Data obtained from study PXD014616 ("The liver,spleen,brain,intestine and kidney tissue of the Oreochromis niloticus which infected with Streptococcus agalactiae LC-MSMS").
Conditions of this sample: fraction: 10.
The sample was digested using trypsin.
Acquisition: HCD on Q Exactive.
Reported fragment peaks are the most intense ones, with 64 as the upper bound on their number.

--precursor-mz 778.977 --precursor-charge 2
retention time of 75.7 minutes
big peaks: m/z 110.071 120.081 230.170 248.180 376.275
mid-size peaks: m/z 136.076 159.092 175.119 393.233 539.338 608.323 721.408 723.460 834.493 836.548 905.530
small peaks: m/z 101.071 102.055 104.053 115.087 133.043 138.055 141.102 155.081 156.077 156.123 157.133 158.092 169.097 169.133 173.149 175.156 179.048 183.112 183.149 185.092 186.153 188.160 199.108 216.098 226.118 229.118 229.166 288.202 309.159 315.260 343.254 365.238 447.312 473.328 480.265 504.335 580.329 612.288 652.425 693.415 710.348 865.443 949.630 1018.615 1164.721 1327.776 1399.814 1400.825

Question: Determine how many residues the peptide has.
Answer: 9 amino acid residues.

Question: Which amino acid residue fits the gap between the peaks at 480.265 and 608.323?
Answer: The spacing comes out at 128.058. That corresponds to glutamine (Q), residue mass 128.059.

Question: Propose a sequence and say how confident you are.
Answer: (tmt)-YSQILALYK(tmt) [99%]

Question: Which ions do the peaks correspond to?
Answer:
101.07	Q immonium
136.08	Y immonium
230.17	intact tag
365.24	a1
376.28	y1
393.23	b1
480.27	b2
539.34	y2
580.33	a3
608.32	b3
652.43	y3
693.42	a4
721.41	b4
723.46	y4
834.49	b5
836.55	y5
905.53	b6
949.63	y6
1018.62	b7
1164.72	y8

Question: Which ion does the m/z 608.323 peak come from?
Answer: The peak at m/z 608.323 comes from b3, that is, the first 3 residues (YSQ), charge 1+.

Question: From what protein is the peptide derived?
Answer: Transforming growth factor beta (tgfb1a, I3JEX4), residues 327 to 335; the same sequence is also encoded elsewhere (other genes: 1).

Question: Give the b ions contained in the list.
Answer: b1, b2, b3, b4, b5, b6 and b7.

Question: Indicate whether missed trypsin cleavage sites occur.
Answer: The peptide contains none.